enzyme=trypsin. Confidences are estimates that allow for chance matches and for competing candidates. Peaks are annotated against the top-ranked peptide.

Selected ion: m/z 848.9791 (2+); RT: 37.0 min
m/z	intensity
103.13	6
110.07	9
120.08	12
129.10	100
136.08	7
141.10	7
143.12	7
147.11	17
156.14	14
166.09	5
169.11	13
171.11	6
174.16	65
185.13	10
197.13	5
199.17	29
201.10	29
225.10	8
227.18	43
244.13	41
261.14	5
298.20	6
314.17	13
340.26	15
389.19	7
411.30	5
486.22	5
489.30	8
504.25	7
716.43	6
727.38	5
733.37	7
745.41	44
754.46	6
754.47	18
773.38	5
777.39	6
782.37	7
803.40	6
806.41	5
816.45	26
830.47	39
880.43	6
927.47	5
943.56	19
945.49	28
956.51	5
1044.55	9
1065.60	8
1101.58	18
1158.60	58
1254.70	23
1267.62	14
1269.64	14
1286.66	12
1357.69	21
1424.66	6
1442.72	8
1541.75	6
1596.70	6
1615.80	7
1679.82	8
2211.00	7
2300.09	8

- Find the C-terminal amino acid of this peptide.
  Lysine, K.

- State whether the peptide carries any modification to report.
  No reportable modification.

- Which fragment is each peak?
  y7 745.41, y8 816.45, y9 945.49, y10 1044.55, y11 1101.58, y12 1158.60, y13 1286.66, y14 1357.69, b2 227.18, b3 340.26, b4 411.30, y1-H2O 129.10, y9-H2O 927.47, y13-NH3 1269.64, y15-NH3 2+ 727.38, internal-PSATE 486.22

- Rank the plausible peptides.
  LLIAQGGVEAPSATEIK
Reliability: 99%

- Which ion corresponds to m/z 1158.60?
  The peak at m/z 1158.60 comes from y12, that is, the last 12 residues (GGVEAPSATEIK), charge 1+.

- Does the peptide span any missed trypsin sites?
  Missed cleavages: none.